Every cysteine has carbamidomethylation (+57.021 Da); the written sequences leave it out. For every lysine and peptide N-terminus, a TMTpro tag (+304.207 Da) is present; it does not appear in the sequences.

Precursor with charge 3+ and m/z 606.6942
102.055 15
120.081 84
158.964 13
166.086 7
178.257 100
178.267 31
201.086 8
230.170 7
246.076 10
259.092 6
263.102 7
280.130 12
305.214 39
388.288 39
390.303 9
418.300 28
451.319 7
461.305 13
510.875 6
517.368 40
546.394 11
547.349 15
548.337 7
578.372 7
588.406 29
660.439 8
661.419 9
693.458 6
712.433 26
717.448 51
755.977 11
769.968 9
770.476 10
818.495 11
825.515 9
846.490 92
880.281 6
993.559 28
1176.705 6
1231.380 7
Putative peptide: IVAEEFLKNF
Posterior probability: 0.99
Modified residues: only the fixed ones
Monoisotopic mass: 1817.0584 Da
Precursor error: +1.3 ppm
Intensity explained: 63%
Backbone bonds with an ion: 9 of 9
From protein: Actin-related protein 2/3 complex subunit 4 (Arpc4, P59999)
Position in protein: 159-168
Taxon: Mus musculus
Order not fixed by the main ion series: none
Ions assigned: {"166.086": "y1", "280.130": "y2", "712.433": "y3", "825.515": "y4", "418.300": "b1", "517.368": "b2", "588.406": "b3", "717.448": "b4", "846.490": "b5", "993.559": "b6", "263.102": "y2-NH3", "390.303": "a1", "818.495": "a5", "201.086": "AE internal", "259.092": "EE internal", "546.394": "LK internal", "660.439": "LKN internal", "693.458": "FLK internal", "102.055": "imm(E)", "120.081": "imm(F)", "305.214": "intact tag"}

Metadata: Sample source (organism): Mus musculus. Proteolytic enzyme: trypsin. Fragment spectra were generated by HCD and measured on Orbitrap Fusion Lumos.